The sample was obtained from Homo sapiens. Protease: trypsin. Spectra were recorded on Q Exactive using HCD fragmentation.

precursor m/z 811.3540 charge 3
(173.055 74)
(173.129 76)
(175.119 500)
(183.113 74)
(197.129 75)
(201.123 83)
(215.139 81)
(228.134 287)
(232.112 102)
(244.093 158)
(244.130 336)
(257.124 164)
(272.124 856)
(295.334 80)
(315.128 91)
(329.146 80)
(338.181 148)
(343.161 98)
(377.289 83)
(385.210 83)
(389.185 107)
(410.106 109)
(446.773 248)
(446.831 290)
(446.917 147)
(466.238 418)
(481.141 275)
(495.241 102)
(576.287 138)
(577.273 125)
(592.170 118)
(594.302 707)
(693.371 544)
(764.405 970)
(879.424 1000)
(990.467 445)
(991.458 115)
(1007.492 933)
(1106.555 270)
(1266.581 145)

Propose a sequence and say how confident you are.
DGVLTEAM[Oxidation]M[Oxidation]DAC[Carbamidomethyl]VQDAVQQYR 0.99

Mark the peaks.
- y(1), 175.12
- y(2), 338.18
- y(3), 466.24
- y(4), 594.30
- y(5), 693.37
- y(6), 764.41
- y(7), 879.42
- y(8), 1007.49
- y(9), 1106.56
- y(10), 1266.58
- b(2), 173.06
- b(3), 272.12
- b(4), 385.21
- y(4)-18, 576.29
- y(4)-17, 577.27
- y(8)-17, 990.47
- y(8)-18^2, 495.24
- a(3), 244.13
- int LT-18, 197.13
- int LT, 215.14
- int VQ, 228.13
- int QD, 244.09
- int QQ, 257.12
- int QDA, 315.13
- int VQD, 343.16
- int M[Oxidation]M[Oxidation]D, 410.11
- int AM[Oxidation]M[Oxidation]D, 481.14

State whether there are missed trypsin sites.
None were missed.

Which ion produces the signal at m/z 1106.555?
mz=1106.555; ion=y(9); description=the last 9 residues (VQDAVQQYR), charge 1+

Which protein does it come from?
ATPase family AAA domain-containing protein 3B (ATAD3B, Q5T9A4), residues 546 to 566.